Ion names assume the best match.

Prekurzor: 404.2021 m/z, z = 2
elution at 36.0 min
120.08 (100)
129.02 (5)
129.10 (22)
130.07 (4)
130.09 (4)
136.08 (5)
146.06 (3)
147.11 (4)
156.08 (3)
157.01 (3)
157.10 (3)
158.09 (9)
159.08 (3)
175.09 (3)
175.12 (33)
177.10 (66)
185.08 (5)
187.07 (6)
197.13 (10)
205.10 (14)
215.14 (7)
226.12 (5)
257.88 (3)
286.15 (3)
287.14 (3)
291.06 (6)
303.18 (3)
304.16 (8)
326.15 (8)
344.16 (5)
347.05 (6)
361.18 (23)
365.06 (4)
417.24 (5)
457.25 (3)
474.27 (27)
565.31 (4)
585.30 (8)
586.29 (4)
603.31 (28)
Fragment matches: 120.08: imm F | 158.09: y1-NH3 | 159.08: int(GE-CO) | 175.12: y1 | 177.10: a2 | 187.07: int(GE) | 205.10: b2 | 286.15: y2-H2O | 287.14: y2-NH3 | 304.16: y2 | 344.16: y3-NH3 | 361.18: y3 | 474.27: y4 | 585.30: y5-H2O | 586.29: y5-NH3 | 603.31: y5
Top candidate: GFEIGER
Conf.: near certain, 99%
Competing matches: n/a
Mods: none
Formula: C35H54N10O12
Precursor error: -3.2 ppm
Matched intensity: 73%
Bond coverage: 5 of 6
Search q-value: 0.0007
Measured neutral mass: 806.390 Da

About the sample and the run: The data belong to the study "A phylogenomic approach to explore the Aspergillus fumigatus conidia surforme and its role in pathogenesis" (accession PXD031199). Recorded for this sample: material: conidial surface peptides (trypsin shaving); medium: potato dextrose agar. Peptides were generated by digestion with trypsin. MS/MS acquired on Q Exactive HF.